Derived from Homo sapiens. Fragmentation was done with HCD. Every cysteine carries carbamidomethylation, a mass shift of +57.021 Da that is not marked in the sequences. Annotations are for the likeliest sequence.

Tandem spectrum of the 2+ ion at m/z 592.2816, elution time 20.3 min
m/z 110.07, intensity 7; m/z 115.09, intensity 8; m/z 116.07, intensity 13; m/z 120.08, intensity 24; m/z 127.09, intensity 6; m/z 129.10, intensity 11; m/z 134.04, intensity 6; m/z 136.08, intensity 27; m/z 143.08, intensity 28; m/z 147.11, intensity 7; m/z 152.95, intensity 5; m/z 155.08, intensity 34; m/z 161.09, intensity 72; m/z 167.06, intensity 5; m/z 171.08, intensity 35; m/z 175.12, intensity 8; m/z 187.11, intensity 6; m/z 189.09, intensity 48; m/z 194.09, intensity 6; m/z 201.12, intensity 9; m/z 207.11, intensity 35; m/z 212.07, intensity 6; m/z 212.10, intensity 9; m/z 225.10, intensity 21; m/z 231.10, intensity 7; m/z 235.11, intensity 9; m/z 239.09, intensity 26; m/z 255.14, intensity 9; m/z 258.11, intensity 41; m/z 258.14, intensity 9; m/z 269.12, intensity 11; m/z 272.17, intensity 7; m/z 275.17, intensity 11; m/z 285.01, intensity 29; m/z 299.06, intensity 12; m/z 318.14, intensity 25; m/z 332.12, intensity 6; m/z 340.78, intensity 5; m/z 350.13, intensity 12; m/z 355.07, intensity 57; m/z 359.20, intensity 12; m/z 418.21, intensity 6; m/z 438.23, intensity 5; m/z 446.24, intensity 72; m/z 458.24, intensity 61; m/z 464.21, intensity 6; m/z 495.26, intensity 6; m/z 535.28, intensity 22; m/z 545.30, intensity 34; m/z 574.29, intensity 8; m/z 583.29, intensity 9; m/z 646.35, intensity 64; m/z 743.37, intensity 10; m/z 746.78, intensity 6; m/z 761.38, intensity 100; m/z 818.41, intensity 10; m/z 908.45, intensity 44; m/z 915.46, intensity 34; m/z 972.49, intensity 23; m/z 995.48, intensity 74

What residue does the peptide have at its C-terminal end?
Arginine, written R.

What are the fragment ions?
175.12  y1+
272.17  y2+
359.20  y3+
446.24  y4+
545.30  y5+
646.35  y6+
761.38  y7+
908.45  y8+
995.48  y9+
189.09  b2+
255.14  y2-NH3+
743.37  y7-H2O+
171.08  b2-H2O+
258.11  b3-H2O+
161.09  a2+
187.11  int VS
201.12  int TV
207.11  int SF-CO
235.11  int SF
332.12  int SFD-H2O
350.13  int SFD
120.08  Imm-F

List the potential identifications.
TSSFDTVSSPR
Probability correct: 99%

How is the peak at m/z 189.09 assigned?
It is b2+ at m/z 189.09: the first 2 residues (TS), charge 1+.

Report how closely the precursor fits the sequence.
Computed m/z 592.2831, giving -2.6 ppm error.

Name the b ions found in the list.
b2.

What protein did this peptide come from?
Cubilin (CUBN, O60494), residues 1626 to 1636.